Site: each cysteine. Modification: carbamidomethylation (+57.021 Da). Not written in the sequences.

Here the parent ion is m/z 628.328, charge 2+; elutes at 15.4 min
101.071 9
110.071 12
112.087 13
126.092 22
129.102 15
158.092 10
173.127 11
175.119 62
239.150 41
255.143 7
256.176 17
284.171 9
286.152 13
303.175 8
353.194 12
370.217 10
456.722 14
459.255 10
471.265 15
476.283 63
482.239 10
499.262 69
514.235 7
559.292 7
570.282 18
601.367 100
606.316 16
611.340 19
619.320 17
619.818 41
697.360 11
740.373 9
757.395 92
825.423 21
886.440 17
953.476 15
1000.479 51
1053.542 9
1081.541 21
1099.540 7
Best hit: VRNEPTQQQR (secure)
Modified residues: none | Calculated monoisotopic mass: 1254.6429 Da | Bond coverage: 7 of 9 | Species: Homo sapiens | Order not shown by the fragments: V1-R2, P5-T6
Peak annotations:
101.071 9 imm. Q
110.071 12 ?
112.087 13 imm. R-NH3
126.092 22 ?
129.102 15 ?
158.092 10 y1-NH3
173.127 11 ?
175.119 62 y1
239.150 41 b2-NH3
255.143 7 ?
256.176 17 b2
284.171 9 ?
286.152 13 y2-NH3
303.175 8 y2
353.194 12 b3-NH3
370.217 10 b3
456.722 14 ?
459.255 10 ?
471.265 15 a4
476.283 63 ?
482.239 10 b4-NH3
499.262 69 b4
514.235 7 ?
559.292 7 y4
570.282 18 y9-NH3++
601.367 100 ?
606.316 16 ?
611.340 19 ?
619.320 17 parent-H2O++
619.818 41 parent-NH3++
697.360 11 b6
740.373 9 y6-NH3
757.395 92 y6
825.423 21 b7
886.440 17 y7
953.476 15 b8
1000.479 51 y8
1053.542 9 a9
1081.541 21 b9
1099.540 7 ?

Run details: The biological material was derived from Homo sapiens. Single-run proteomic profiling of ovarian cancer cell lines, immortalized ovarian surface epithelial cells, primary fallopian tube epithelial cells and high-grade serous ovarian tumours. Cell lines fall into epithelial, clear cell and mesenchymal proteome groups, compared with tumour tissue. Conditions of this sample: material: high-grade serous ovarian tumour tissue; clinical group: high-grade serous ovarian cancer. Protease used: trypsin. The fragmentation method was HCD.